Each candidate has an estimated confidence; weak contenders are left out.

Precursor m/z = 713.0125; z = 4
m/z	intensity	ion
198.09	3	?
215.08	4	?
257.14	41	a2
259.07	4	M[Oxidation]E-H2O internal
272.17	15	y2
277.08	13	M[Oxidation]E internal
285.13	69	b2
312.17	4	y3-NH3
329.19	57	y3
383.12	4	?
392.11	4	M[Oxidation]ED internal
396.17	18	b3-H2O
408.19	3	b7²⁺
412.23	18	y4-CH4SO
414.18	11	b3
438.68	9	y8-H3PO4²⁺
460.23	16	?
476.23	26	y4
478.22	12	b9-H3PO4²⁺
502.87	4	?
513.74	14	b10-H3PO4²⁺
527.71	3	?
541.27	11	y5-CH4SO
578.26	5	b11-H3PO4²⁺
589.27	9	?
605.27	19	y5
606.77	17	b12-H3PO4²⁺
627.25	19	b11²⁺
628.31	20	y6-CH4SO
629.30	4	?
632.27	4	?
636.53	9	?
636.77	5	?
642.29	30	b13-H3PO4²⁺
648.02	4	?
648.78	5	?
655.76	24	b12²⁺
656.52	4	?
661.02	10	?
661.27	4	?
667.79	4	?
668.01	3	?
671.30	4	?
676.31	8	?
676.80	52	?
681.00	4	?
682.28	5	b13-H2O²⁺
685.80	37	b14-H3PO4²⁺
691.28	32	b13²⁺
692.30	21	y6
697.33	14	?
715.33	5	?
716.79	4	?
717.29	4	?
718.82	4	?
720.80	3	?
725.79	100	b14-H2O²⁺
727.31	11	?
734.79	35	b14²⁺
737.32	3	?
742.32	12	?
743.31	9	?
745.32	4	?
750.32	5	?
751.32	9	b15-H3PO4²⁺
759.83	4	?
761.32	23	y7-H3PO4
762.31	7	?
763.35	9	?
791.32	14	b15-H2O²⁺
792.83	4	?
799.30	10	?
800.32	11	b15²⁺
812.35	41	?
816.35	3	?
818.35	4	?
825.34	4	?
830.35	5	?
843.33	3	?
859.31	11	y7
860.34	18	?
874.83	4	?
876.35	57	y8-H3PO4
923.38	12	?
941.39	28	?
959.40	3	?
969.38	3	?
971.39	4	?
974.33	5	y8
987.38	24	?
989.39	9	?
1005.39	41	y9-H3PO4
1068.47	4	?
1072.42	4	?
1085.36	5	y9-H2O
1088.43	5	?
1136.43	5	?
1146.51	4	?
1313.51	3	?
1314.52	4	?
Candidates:
1) HFESTGRAS[Phospho]AEGASMM[Oxidation]EDS[Phospho]SEM[Oxidation]GPR (more likely than not)
2) HFES[Phospho]TGRASAEGASMM[Oxidation]EDS[Phospho]SEM[Oxidation]GPR (less likely)
3) HFEST[Phospho]GRASAEGASMM[Oxidation]EDS[Phospho]SEM[Oxidation]GPR (less likely)
Neutral mass: 2848.021 Da

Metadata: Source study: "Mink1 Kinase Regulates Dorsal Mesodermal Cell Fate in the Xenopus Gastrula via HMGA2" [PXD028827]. Origin (species): Xenopus tropicalis. Sample details: material: whole embryo lysate, soluble fraction; genotype: mink1 crispant; treatment: Cas9 with mink1 sgRNA injection; time: stage 12. The peptides were measured on LTQ Orbitrap Elite.